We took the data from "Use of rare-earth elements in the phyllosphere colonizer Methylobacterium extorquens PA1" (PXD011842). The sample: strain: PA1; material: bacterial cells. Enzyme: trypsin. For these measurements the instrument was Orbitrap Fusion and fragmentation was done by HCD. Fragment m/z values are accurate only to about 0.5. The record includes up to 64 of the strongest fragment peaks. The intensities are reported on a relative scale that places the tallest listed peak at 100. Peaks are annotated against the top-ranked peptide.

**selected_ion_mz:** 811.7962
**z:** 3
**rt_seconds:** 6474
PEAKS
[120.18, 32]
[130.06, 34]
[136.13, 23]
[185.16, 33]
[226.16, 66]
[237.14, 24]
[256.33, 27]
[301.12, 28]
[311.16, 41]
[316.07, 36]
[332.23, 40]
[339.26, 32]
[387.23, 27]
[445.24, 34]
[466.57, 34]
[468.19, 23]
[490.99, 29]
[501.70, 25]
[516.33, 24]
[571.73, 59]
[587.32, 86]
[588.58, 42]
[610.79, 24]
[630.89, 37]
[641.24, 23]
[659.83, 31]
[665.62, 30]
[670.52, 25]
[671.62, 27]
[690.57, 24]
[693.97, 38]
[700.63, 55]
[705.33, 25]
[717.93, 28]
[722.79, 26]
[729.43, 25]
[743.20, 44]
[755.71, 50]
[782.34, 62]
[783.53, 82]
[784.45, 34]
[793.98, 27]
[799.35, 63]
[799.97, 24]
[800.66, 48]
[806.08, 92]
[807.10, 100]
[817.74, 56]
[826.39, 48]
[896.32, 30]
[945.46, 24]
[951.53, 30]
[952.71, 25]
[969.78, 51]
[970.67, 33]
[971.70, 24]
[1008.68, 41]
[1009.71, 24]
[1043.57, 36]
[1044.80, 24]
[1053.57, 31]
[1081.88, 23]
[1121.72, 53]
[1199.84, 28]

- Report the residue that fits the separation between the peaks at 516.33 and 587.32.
  Gap 70.99: alanine (A), residue mass 71.04.

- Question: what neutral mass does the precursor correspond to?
  2432.367 Da, where the mass equals 3 times (m/z − 1.00728).

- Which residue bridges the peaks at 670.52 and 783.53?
  Subtraction gives 113.01, which matches the residue mass of leucine or isoleucine (L/I) (113.08).

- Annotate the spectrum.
  y(3)	332.23
y(4)	445.24
y(5)	516.33
y(6)	587.32
b(7)	670.52
y(7)	700.63
b(8)	783.53
b(8) iso1	784.45
precursor-H2O(3+)	806.08
y(16)(2+)	826.39
y(10)	969.78
y(10) iso1	970.67
b(10)	1008.68
b(10) iso1	1009.71
y(11)-NH3	1081.88
b(11)	1121.72
y(12)	1199.84

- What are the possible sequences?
  1) GQGEAQVLPQILTEGIVLAAIGQK	0.99

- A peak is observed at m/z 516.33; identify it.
  The annotation at m/z 516.33 is y(5), which stands for the last 5 residues (AIGQK), charge 1+.

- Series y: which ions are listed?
  y3, y4, y5, y6, y7, y10, y12 and y16.

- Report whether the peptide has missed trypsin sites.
  It has none.